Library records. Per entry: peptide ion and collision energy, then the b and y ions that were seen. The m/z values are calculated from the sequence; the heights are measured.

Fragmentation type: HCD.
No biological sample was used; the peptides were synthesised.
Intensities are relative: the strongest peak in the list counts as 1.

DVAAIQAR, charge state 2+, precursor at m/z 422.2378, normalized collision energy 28
* mz: 629.373, int: 1.000 y6
* mz: 558.336, int: 0.320 y5
* mz: 487.299, int: 0.236 y4
* mz: 470.261, int: 0.009 b5
* mz: 374.215, int: 0.118 y3
* mz: 357.177, int: 0.056 b4
* mz: 315.190, int: 0.013 y6^2
* mz: 286.140, int: 0.133 b3
* mz: 279.672, int: 0.007 y5^2
* mz: 246.156, int: 0.028 y2
* mz: 244.153, int: 0.031 y4^2
* mz: 215.103, int: 0.320 b2
* mz: 175.119, int: 0.029 y1

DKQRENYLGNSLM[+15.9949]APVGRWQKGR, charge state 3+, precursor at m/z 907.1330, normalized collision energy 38
* mz: 1104.543, int: 0.130 b9
* mz: 1083.617, int: 0.134 y9
* mz: 1047.522, int: 0.141 b8
* mz: 771.374, int: 0.137 b6
* mz: 674.373, int: 0.252 y5
* mz: 653.313, int: 0.211 b11^2
* mz: 577.831, int: 0.364 y10^2
* mz: 542.312, int: 0.496 y9^2
* mz: 488.294, int: 0.137 y4
* mz: 444.252, int: 0.105 y7^2
* mz: 372.188, int: 0.189 b3
* mz: 360.235, int: 0.134 y3
* mz: 244.129, int: 0.122 b2
* mz: 232.140, int: 0.257 y2
* mz: 175.119, int: 1.000 y1

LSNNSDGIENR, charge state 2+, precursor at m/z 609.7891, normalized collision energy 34
* mz: 1105.487, int: 0.358 y10
* mz: 1018.455, int: 0.254 y9
* mz: 904.412, int: 0.371 y8
* mz: 790.369, int: 0.528 y7
* mz: 703.337, int: 0.558 y6
* mz: 588.310, int: 1.000 y5
* mz: 418.204, int: 0.457 y3
* mz: 289.162, int: 0.346 y2
* mz: 201.123, int: 0.256 b2
* mz: 175.119, int: 0.494 y1

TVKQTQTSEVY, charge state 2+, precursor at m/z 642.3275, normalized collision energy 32
* mz: 1102.574, int: 0.080 b10
* mz: 1083.532, int: 0.203 y9
* mz: 1003.505, int: 0.628 b9
* mz: 874.463, int: 0.163 b8
* mz: 787.431, int: 0.174 b7
* mz: 686.383, int: 0.292 b6
* mz: 558.325, int: 0.167 b5
* mz: 502.256, int: 0.103 b9^2
* mz: 457.277, int: 0.247 b4
* mz: 437.735, int: 0.048 b8^2
* mz: 394.219, int: 0.128 b7^2
* mz: 343.695, int: 0.078 b6^2
* mz: 329.218, int: 0.057 b3
* mz: 281.150, int: 0.761 y2
* mz: 201.123, int: 0.500 b2
* mz: 182.081, int: 1.000 y1

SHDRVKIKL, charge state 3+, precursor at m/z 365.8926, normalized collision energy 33
* mz: 871.572, int: 0.033 y7
* mz: 836.474, int: 0.194 b7
* mz: 723.390, int: 0.937 b6
* mz: 600.444, int: 0.021 y5
* mz: 595.295, int: 0.081 b5
* mz: 504.819, int: 0.160 y8^2
* mz: 501.376, int: 0.028 y4
* mz: 496.226, int: 0.227 b4
* mz: 482.788, int: 0.157 b8^2
* mz: 436.290, int: 0.321 y7^2
* mz: 418.741, int: 0.289 b7^2
* mz: 378.776, int: 0.079 y6^2
* mz: 373.281, int: 0.039 y3
* mz: 362.198, int: 0.500 b6^2
* mz: 340.125, int: 0.165 b3
* mz: 260.197, int: 0.414 y2
* mz: 248.617, int: 0.142 b4^2
* mz: 225.098, int: 1.000 b2
* mz: 132.102, int: 0.716 y1

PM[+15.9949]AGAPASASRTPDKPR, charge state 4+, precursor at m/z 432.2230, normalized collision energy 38
* mz: 713.394, int: 0.082 y6
* mz: 612.346, int: 0.107 y5
* mz: 593.320, int: 0.479 y11^2
* mz: 557.802, int: 0.822 y10^2
* mz: 514.286, int: 0.303 y9^2
* mz: 478.767, int: 0.193 y8^2
* mz: 444.191, int: 1.000 b5
* mz: 428.234, int: 0.045 y12^3
* mz: 400.267, int: 0.570 y3
* mz: 373.154, int: 0.195 b4
* mz: 316.133, int: 0.147 b3
* mz: 272.172, int: 0.138 y2
* mz: 245.095, int: 0.198 b2
* mz: 175.119, int: 0.289 y1

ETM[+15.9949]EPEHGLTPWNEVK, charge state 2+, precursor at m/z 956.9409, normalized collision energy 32
* mz: 1535.749, int: 0.045 y13
* mz: 1424.615, int: 0.055 b12
* mz: 1406.706, int: 0.593 y12
* mz: 1180.611, int: 0.285 y10
* mz: 1141.483, int: 0.289 b10
* mz: 1043.552, int: 0.573 y9
* mz: 1040.435, int: 0.156 b9
* mz: 986.531, int: 0.099 y8
* mz: 927.351, int: 0.044 b8
* mz: 892.420, int: 0.043 y15^2
* mz: 873.446, int: 0.295 y7
* mz: 870.330, int: 0.087 b7
* mz: 841.896, int: 0.116 y14^2
* mz: 834.354, int: 0.039 b14^2
* mz: 772.399, int: 1.000 y6
* mz: 769.833, int: 0.106 b13^2
* mz: 703.857, int: 0.410 y12^2
* mz: 590.809, int: 0.222 y10^2
* mz: 507.176, int: 0.035 b4
* mz: 489.267, int: 0.257 y4
* mz: 378.133, int: 0.120 b3
* mz: 375.224, int: 0.101 y3
* mz: 246.181, int: 0.433 y2
* mz: 231.098, int: 0.033 b2
* mz: 147.113, int: 0.316 y1